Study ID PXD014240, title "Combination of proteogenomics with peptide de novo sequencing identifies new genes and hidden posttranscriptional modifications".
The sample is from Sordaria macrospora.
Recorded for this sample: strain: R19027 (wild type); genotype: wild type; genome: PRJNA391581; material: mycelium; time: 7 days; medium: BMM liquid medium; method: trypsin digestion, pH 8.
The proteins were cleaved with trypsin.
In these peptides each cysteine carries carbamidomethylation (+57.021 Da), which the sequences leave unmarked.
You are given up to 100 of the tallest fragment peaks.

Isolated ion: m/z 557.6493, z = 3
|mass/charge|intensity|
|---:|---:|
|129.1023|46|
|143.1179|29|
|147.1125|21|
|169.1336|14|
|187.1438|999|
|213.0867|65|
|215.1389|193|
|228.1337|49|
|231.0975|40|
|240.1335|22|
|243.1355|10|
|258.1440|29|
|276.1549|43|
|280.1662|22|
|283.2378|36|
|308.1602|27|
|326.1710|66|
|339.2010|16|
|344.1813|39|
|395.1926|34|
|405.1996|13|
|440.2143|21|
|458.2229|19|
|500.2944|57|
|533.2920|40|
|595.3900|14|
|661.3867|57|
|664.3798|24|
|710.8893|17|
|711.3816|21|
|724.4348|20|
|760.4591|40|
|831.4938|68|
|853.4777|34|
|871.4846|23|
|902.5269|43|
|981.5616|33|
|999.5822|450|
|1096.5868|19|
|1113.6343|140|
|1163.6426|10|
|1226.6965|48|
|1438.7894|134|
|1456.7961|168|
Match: TIETLNPAAVKKEEK [confident]
Theoretical neutral mass: 1669.9251 Da; Mass error: +0.6 ppm; Share of listed intensity explained: 88%; Cleavages seen: 12 of 14; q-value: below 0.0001; Observed mass: 1669.926 Da
Peak labels: 187.1438 [a2], 999.5822 [y9], 215.1389 [b2], 1456.7961 [y13], 1113.6343 [y10], 1438.7894 [y13-H2O], 831.4938 [y7], 326.1710 [b3-H2O], 213.0867 [internal ET-H2O], 661.3867 [y5], 500.2944 [y9++], 228.1337 [internal LN], 129.1023 [y1-H2O], 276.1549 [y2], 902.5269 [y8], 533.2920 [y4], 231.0975 [internal ET], 760.4591 [y6], 344.1813 [b3], 258.1440 [y2-H2O], 664.3798 [y12++], 240.1335 [internal PAA], 147.1125 [y1], 458.2229 [internal ETLN], 339.2010 [internal PAAV], 595.3900 [internal PAAVKK], 405.1996 [y3], 243.1355 [internal IE]